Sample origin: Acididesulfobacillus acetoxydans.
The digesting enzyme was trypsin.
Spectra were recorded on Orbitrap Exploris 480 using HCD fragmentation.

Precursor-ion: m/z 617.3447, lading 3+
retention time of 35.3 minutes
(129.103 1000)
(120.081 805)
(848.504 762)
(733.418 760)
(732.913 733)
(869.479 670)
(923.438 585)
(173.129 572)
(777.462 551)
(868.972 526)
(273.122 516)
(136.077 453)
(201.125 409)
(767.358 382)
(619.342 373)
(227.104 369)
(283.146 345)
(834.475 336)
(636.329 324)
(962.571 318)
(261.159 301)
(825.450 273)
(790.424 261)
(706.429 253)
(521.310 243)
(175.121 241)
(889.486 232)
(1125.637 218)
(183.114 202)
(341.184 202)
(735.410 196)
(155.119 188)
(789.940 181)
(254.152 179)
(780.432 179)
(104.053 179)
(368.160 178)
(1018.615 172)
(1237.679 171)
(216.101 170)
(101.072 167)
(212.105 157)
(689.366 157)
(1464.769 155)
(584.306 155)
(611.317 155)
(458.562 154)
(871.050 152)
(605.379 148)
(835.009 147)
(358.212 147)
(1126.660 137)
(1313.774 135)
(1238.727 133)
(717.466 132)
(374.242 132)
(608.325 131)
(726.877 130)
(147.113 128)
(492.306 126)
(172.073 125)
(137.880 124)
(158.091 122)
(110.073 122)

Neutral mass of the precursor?
The value is 1849.012 Da, the product of (m/z − 1.00728) and 3.

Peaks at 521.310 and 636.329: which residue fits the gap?
The gap is 115.019, which matches aspartate (D), residue mass 115.027.

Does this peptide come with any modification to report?
Modifications to report: none.

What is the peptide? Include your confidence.
LSANPELYKVVDFLNK
Certainty: 99%

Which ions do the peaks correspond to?
147.11: y(1)+ | 261.16: y(2)+ | 374.24: y(3)+ | 521.31: y(4)+ | 636.33: y(5)+ | 735.41: y(6)+ | 834.48: y(7)+ | 962.57: y(8)+ | 1125.64: y(9)+ | 1238.73: y(10)+ | 732.91: y(12)++ | 789.94: y(13)++ | 825.45: y(14)++ | 868.97: y(15)++ | 201.13: b(2)+ | 129.10: y(1)-H2O+ | 183.11: b(2)-H2O+ | 254.15: b(3)-H2O+ | 173.13: a(2)+ | 120.08: imm(F) | 136.08: imm(Y) | 733.42: y(12)++ isotope | 869.48: y(15)++ isotope
Further peaks fit a co-eluting peptide: TNGLAATLAFVR, 2+, precursor 617.35. Ions: 175.12: y(1)+ | 216.10: b(2)+ | 273.12: b(3)+ | 605.38: y(5)+ | 706.43: y(6)+ | 777.46: y(7)+ | 848.50: y(8)+ | 1018.62: y(10)+